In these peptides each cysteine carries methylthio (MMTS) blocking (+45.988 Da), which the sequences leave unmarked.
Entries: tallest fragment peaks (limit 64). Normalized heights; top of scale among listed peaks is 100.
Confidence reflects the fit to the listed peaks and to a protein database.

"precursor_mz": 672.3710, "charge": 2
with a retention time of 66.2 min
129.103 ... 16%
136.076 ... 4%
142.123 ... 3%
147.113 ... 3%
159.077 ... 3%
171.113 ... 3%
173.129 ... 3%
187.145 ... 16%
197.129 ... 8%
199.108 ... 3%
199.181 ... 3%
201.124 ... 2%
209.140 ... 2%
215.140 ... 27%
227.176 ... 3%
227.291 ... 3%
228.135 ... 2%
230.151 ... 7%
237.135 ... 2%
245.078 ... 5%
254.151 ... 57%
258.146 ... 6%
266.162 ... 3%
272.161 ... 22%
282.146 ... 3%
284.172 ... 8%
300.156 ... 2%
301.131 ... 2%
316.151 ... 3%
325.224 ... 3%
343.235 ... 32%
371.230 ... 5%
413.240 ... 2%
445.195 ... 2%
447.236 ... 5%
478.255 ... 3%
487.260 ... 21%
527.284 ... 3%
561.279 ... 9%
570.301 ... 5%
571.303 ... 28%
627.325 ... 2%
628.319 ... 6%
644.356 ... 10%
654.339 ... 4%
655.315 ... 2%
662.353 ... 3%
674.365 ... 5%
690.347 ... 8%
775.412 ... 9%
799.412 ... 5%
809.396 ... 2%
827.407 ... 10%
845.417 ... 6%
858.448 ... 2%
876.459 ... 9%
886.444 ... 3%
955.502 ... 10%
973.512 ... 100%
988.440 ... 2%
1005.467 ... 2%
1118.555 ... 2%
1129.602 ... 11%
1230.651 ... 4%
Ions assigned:
147.113,y1 +K
284.172,y2 +H
447.236,y3 +Y
561.279,y4 +N
674.365,y5 +I
775.412,y6 +T
876.459,y7 +T
973.512,y8 +P
487.260,y8++
1129.602,y10 +GV
1230.651,y11 +T
215.140,b2 +IT
272.161,b3 +G
371.230,b4 +V
129.103,y1-H2O
266.162,y2-H2O
858.448,y7-H2O
955.502,y8-H2O
478.255,y8-H2O++
197.129,b2-H2O
254.151,b3-H2O
187.145,a2
343.235,a4
159.077,int. TG
171.113,int. PT-CO
199.108,int. PT
228.135,int. IN
258.146,int. TGV
282.146,int. PTT-H2O
300.156,int. PTT
301.131,int. YH
413.240,int. PTTI
527.284,int. PTTIN
690.347,int. PTTINY
136.076,imm. Y
What it could be:
1. ITGVPTTINYHK	very high, 99%
Elemental formula: C61H98N16O18 | Share of listed intensity explained: 77% | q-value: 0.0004 | Precursor neutral mass: 1342.727 Da | Peptide ends: one end was not made by the enzyme

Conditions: Sample from Arabidopsis thaliana. Sample conditions: strain: Col-0; material: seedlings, 7-day-old; extract: streptavidin pull-down of biotinylated proteins, on-bead trypsin digest. Proteins were subjected to digestion with trypsin. Fragmentation: HCD; instrument: Orbitrap Exploris 480.